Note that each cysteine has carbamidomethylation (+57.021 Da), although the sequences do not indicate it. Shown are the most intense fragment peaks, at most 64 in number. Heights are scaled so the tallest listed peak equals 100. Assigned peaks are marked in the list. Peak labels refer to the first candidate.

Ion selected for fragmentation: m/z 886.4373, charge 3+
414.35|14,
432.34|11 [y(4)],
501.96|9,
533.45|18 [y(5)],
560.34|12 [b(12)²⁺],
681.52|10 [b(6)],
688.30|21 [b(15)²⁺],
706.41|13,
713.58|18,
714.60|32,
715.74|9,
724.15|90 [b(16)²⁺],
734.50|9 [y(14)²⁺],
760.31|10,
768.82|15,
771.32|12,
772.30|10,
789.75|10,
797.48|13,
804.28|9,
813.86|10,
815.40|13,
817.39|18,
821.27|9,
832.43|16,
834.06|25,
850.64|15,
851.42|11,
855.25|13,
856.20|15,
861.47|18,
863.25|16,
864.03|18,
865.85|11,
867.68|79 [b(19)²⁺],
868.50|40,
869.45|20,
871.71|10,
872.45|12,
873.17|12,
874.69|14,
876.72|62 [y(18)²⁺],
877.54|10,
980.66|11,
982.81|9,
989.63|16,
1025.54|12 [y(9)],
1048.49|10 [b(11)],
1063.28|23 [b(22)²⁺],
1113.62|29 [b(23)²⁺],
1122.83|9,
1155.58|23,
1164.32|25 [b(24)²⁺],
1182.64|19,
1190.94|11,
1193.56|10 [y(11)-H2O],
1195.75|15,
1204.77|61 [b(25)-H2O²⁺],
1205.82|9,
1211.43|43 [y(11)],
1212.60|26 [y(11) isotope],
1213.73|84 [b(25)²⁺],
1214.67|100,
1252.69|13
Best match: EVRPAQPAGAAAAGQAGETDEFTTVGR [very high]
Modifications: none; Formula: C111H177N35O41; Calculated mass: 2656.2841 Da; Explained intensity: 46%; Cleavages seen: 13 of 26; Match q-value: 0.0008; Precursor neutral mass: 2656.290 Da

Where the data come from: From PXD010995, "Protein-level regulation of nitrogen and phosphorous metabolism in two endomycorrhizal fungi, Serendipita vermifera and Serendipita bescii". The sample comes from Serendipita vermifera MAFF 305830. The sample: method: 2D LC-MS/MS, LTQ Orbitrap. The digest was prepared with trypsin. The fragment scans are low resolution (about ±0.5 m/z).